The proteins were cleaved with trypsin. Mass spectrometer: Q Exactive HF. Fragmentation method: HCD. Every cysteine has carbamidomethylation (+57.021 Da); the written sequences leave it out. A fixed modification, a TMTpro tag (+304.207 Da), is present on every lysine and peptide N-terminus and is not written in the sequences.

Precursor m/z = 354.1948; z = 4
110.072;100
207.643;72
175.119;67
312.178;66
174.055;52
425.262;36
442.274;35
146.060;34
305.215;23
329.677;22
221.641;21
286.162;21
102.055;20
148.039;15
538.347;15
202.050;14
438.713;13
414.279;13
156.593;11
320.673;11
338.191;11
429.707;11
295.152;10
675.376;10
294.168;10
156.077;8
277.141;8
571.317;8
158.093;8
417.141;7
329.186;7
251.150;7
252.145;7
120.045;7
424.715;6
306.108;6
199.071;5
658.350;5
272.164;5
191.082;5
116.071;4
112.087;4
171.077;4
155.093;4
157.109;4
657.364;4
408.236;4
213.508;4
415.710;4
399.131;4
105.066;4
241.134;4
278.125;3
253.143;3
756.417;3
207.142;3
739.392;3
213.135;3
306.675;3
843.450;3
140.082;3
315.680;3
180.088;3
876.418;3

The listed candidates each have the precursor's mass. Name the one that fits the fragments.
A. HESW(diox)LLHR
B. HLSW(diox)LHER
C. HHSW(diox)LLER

Result: A, HESW(diox)LLHR.

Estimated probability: 90%
Interpreted peaks: y1 at 175.119, y2 at 312.178, y2++ at 156.593, y3 at 425.262, y3++ at 213.135, y4 at 538.347, y5 at 756.417, y6 at 843.450, b1 at 442.274, b1++ at 221.641, b2 at 571.317, b2++ at 286.162, b3 at 658.350, b3++ at 329.677, b4 at 876.418, b4++ at 438.713, y1-H2O at 157.109, y1-NH3 at 158.093, y2-H2O at 294.168, y2-NH3 at 295.152, y3-NH3 at 408.236, y5-NH3 at 739.392, b3-H2O++ at 320.673, b4-H2O++ at 429.707, a1 at 414.279, int LH at 251.150, int SW(diox) at 306.108, imm E at 102.055, imm H at 110.072, imm R-NH3 at 112.087, intact tag at 305.215